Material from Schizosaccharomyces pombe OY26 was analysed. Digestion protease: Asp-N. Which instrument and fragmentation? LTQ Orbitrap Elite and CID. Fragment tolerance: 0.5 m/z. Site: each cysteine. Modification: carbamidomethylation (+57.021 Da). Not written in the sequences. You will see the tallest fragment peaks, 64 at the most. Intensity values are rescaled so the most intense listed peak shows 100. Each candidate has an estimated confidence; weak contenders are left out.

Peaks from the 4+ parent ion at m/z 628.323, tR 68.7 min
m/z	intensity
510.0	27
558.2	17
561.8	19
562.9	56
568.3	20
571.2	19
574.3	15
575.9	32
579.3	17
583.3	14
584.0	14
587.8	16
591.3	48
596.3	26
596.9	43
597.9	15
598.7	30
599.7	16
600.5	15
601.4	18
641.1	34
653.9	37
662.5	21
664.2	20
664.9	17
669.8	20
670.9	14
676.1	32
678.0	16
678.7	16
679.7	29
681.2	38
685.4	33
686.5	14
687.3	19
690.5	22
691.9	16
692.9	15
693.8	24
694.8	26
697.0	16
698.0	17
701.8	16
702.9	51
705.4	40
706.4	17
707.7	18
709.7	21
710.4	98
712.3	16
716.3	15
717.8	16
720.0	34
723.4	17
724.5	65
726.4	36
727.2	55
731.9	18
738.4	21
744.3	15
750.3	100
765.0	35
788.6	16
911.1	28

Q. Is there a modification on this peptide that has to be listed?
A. No reportable modification.

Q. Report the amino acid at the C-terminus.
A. Residue: glutamate (E).

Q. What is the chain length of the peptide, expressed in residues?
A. 23 residues in total.

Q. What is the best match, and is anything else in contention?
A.
1. DFPAQYSKNVIGKNGSNVSSLRE (prob. 99%)

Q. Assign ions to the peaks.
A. b10++ = 575.9 | y5 = 591.3 | y13++ = 681.2 | y6 = 690.5 | y21+++ = 750.3 | b17++ = 911.1

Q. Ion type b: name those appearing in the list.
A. b10 and b17.

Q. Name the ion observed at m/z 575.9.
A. m/z 575.9: b10++, the first 10 residues (DFPAQYSKNV), charge 2+.